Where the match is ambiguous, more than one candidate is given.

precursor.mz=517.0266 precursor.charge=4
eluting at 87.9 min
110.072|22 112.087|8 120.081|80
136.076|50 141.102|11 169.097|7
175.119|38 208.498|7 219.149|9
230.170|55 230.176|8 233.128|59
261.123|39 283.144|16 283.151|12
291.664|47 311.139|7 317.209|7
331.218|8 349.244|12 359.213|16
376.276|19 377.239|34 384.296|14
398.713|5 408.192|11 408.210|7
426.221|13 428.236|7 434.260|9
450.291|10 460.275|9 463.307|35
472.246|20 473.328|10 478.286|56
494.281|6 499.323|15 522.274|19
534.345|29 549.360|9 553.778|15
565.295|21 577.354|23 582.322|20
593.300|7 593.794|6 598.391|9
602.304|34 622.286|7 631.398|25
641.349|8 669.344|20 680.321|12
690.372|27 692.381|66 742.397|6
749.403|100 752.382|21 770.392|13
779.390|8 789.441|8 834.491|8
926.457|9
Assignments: y1 +R (175.119), y2 +R (331.218), y4 +HN (582.322), y4^2+ (291.664), y6^2+ +VD (398.713), y7^2+ +F (472.246), y8^2+ +Y (553.778), y9^2+ +P (602.304), b1 +[TMT6plex]-F (377.239), b2 +T (478.286), b3 +V (577.354), b4 +D (692.381), b5 +G (749.403), y3-17 (428.236), y4-17 (565.295), y4-17^2+ (283.151), y5-17 (680.321), y6-17 (779.390), y7-17 (926.457), y9-18^2+ (593.300), y9-17^2+ (593.794), b2-18 (460.275), a1 (349.244), a2 (450.291), a3 (549.360), internal-PY-28 (233.128), internal-PY (261.123), internal-YF-28 (283.144), internal-YF (311.139), internal-PYF (408.192), internal-HNR (408.210), internal-PYFVD (622.286), imm H (110.072), imm R-17 (112.087), imm F (120.081), imm Y (136.076), cleaved tag (230.170)
Call: [TMT6plex]-FTVDGIPYFVDHNRR (prob. 99%)
Mods: a TMT 6/10/11-plex tag on the N-terminus
Formula: C92[13C]4H142N25[15N]O25
Theoretical neutral mass: 2064.0744 Da
Error: +1.4 ppm
Intensity explained: 71%
Bond coverage: 12 of 14
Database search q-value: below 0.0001
Protein match: E3 ubiquitin-protein ligase Itchy homolog (ITCH, Q96J02)
Organism: Homo sapiens
Order not fixed by the main ion series: V10-D11, H12-N13

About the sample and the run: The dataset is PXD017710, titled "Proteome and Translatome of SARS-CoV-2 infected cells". Organism(s): Homo sapiens. The sample: run type: fraction series; material: cells; fraction: 6. Enzyme: trypsin. Mass spectrometer Q Exactive HF, fragmentation HCD.